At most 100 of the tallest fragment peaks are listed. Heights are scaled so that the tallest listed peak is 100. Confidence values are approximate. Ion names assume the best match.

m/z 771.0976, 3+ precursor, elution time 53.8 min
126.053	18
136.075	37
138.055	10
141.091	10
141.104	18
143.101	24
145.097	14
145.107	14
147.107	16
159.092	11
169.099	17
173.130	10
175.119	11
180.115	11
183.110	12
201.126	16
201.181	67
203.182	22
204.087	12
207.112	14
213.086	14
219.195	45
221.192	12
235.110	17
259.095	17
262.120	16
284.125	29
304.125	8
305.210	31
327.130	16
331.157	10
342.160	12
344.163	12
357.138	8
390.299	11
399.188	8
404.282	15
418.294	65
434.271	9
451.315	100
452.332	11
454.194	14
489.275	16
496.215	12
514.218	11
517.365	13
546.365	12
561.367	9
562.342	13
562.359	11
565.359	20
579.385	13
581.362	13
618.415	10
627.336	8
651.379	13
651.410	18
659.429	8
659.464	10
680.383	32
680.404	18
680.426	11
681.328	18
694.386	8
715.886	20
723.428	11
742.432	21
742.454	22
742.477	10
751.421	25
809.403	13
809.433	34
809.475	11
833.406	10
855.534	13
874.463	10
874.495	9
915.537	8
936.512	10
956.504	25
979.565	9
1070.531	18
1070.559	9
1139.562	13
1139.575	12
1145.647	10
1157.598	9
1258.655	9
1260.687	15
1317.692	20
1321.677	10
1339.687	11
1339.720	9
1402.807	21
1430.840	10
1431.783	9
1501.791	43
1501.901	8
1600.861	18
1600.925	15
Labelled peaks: 451.315 (y(1) +K(+304.21)); 579.385 (y(2) +Q); 742.432 (y(3) +Y); 855.534 (y(4) +I); 418.294 (b(1) +(+304.21)-I); 565.359 (b(2) +F); 680.383 (b(3) +D); 809.433 (b(4) +E); 956.504 (b(5) +F); 1070.559 (b(6) +N); 1157.598 (b(7) +S); 561.367 (y(2)-H2O); 562.342 (y(2)-NH3); 1139.562 (b(7)-H2O); 1339.687 (b(9)-H2O); 390.299 (a(1)); 136.075 (Imm-Y); 305.210 (intact tag)
Rank 1: (+304.21)-IFDEFNSLSVIYQK(+304.21), very strong
PTMs: an iTRAQ 8-plex tag on the N-terminus and an iTRAQ 8-plex tag on K14; Elemental formula: C94[13C]14H167N23[15N]2O30; Precursor error: -0.5 ppm

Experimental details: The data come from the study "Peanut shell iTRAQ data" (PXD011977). Species: Arachis hypogaea. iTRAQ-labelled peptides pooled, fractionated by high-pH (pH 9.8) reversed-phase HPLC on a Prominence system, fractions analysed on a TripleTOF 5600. The sample: run type: fraction series; material: shell; extract: high-pH reversed-phase peptide fraction; itraq channels: mixed treatment conditions. Proteins were digested with trypsin. Measurements were performed with TripleTOF 5600 as the instrument.